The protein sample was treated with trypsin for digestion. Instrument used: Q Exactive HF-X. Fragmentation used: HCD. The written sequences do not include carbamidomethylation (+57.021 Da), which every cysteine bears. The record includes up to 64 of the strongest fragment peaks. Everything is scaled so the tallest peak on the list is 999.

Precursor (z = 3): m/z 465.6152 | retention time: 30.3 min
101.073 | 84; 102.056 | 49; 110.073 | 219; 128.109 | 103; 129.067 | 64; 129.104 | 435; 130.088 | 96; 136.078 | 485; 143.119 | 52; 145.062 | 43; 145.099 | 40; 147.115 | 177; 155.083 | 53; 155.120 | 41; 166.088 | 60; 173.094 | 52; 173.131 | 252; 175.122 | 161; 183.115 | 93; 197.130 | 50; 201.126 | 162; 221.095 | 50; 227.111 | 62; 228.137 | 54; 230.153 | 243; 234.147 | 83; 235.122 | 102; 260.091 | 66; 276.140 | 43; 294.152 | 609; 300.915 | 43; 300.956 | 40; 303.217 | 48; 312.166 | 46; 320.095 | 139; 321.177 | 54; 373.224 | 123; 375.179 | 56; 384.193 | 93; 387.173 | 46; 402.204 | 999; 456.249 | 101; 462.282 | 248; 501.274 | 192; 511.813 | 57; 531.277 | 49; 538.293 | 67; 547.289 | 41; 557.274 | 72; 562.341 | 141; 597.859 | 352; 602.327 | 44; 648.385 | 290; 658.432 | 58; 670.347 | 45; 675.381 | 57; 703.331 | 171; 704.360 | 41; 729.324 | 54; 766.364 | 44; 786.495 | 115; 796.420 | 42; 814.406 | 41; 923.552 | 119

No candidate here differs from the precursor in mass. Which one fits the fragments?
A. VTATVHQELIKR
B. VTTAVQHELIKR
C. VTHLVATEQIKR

The answer is A.

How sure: 99%
Ions assigned:
  175.122 y(1)
  303.217 y(2)
  658.432 y(5)
  786.495 y(6)
  923.552 y(7)
  462.282 y(7)^2
  511.813 y(8)^2
  562.341 y(9)^2
  597.859 y(10)^2
  648.385 y(11)^2
  201.126 b(2)
  183.115 b(2)-H2O
  538.293 b(10)-NH3^2
  173.131 a(2)
  101.073 imm(Q)
  102.056 imm(E)
  110.073 imm(H)